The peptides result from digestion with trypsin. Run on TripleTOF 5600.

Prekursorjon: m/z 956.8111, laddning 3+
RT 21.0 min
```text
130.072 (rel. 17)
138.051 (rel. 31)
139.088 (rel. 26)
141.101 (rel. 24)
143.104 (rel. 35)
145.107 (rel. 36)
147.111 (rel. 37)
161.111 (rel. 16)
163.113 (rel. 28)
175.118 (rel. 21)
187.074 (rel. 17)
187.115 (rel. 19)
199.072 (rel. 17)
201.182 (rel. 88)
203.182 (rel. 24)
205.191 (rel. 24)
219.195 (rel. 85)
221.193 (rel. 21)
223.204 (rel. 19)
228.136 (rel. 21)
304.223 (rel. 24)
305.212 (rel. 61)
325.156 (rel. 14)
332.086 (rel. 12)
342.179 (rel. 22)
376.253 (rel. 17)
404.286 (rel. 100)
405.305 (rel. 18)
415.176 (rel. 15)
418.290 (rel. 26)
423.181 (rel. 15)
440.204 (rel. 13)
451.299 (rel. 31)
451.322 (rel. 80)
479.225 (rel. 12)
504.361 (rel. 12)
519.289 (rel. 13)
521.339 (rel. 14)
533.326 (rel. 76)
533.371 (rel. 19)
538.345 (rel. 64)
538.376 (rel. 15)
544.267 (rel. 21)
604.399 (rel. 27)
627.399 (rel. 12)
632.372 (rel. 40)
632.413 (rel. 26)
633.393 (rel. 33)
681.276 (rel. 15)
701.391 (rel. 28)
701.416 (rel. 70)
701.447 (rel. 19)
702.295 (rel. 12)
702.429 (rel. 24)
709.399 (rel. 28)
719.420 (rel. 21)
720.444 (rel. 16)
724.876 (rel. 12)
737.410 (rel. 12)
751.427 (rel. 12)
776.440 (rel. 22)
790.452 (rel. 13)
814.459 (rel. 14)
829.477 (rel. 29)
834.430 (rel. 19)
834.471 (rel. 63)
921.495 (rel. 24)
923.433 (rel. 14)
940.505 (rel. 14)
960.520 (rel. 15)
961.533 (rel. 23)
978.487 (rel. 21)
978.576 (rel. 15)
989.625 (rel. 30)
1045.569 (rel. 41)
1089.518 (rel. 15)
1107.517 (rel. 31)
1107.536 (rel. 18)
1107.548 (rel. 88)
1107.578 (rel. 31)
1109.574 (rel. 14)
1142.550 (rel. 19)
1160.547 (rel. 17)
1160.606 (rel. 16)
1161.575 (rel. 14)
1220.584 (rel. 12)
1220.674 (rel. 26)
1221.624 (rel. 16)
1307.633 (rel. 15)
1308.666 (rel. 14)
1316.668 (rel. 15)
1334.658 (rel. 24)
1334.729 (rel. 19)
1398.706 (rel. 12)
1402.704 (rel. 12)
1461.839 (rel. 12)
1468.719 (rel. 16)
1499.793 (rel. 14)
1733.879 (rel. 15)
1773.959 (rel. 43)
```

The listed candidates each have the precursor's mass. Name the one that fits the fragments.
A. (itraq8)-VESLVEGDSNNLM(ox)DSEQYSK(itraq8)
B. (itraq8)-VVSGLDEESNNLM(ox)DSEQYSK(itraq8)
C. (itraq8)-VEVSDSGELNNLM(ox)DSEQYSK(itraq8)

Answer: C

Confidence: 0.99
Assignments: {"cleaved tag": 305.21, "int LNN": 342.18, "b1+": 404.29, "y1+": 451.32, "b2+": 533.33, "y2+": 538.35, "a3+": 604.40, "y3+": 701.42, "b4+": 719.42, "y4+": 829.48, "b6+": 921.50, "y5-H2O+": 940.51, "b7+": 978.49, "b8-H2O+": 1089.52, "b8+": 1107.55, "y7-H2O+": 1142.55, "y8+": 1307.63, "b10-H2O+": 1316.67, "b10+": 1334.66, "y9-H2O+": 1402.70}